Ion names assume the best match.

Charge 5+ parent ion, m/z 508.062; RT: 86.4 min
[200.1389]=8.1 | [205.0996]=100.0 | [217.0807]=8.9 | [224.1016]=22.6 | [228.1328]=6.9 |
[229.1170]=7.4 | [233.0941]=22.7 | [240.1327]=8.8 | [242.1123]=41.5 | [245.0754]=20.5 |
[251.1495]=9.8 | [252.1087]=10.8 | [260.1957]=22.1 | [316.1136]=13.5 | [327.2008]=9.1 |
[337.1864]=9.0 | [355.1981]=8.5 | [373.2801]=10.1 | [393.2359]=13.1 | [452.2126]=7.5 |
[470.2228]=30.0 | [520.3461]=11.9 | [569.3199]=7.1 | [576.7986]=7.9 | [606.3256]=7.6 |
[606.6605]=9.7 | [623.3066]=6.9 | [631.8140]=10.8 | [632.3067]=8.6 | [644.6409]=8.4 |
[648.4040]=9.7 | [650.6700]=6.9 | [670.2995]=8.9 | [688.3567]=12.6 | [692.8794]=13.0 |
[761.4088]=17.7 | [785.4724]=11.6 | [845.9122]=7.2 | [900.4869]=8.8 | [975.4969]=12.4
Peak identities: 260.20 is y2 +LK, 373.28 is y3 +L, 520.35 is y4 +F, 648.40 is y5 +Q, 393.24 is y6(2+) +H, 900.49 is y7 +D, 692.88 is y11(2+), 761.41 is y12(2+) +H, 569.32 is y14(3+) +AL, 975.50 is y16(2+) +DE, 650.67 is y16(3+), 233.09 is b2 +TM, 205.10 is a2, 200.14 is int. NL-28, 217.08 is int. DE-28, 224.10 is int. PGS-18, 228.13 is int. NL, 229.12 is int. LD, 242.11 is int. PGS, 245.08 is int. DE, 251.15 is int. LH, 252.11 is int. HN, 316.11 is int. DEA, 355.20 is int. PGSL, 470.22 is int. PGSLD
Proposed peptide: TMPGSLDEALHNLEKDHQFLLK
Estimated probability: 0.99
Modified residues: none
Molecular formula: C112H178N30O35S
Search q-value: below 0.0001
Order not fixed by the main ion series: T1-M2, P3-L6, D7-E8, A9-L10, N12-K15, L21-K22

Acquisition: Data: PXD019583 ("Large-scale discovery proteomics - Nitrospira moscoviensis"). This one is from Nitrospira moscoviensis. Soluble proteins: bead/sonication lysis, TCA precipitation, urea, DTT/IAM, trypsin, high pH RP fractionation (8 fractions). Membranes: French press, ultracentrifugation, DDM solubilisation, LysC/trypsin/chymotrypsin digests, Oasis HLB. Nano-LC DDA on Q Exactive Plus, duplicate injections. Recorded for this sample: run type: fraction series; strain: M-1; genome: NZ_CP011801.1; material: cells; medium: NOB mineral salts medium with nitrite; setting: membrane bioreactor, steady state; extract: soluble protein fraction, high pH reversed-phase fractionated; fraction: high pH fraction 8. Protease: trypsin.